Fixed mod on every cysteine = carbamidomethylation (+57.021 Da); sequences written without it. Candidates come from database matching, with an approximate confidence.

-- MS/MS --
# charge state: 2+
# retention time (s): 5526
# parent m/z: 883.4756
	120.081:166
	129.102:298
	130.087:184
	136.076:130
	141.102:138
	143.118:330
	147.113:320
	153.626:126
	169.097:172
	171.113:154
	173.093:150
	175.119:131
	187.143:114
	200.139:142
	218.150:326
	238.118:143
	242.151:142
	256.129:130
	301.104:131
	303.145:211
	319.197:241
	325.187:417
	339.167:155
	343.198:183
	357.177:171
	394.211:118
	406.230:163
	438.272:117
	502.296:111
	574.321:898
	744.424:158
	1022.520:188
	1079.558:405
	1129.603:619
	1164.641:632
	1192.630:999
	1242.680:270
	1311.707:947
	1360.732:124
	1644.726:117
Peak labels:
mz,ion
147.113,y1
218.150,y2
319.197,y3
406.230,y4
574.321,y6
744.424,y8
1022.520,b8
1079.558,b9
1192.630,b10
1360.732,b12
129.102,y1-H2O
130.087,y1-NH3
200.139,y2-H2O
303.145,b2-NH3
1164.641,a10
141.102,int. PA-CO
143.118,int. LG-CO
169.097,int. PA
171.113,int. LG
173.093,int. TA
238.118,int. PAS-H2O
256.129,int. PAS
357.177,int. PAST
120.081,imm F
136.076,imm Y
First choice: YREIAEFLGLPASTAK
P(correct): 90%
Precursor mass error: -2.5 ppm | Share of listed intensity explained: 65% | Cleavages seen: 7 of 15 | Observed mass: 1764.937 Da | Stretches of unproven order: Y1-L8, P11-A12

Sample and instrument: Recorded for this sample: organism: Clostridium kluyveri-dominated enrichment culture; material: cell pellet; medium: mineral medium. The protease used was trypsin. Acquisition: HCD on Q Exactive.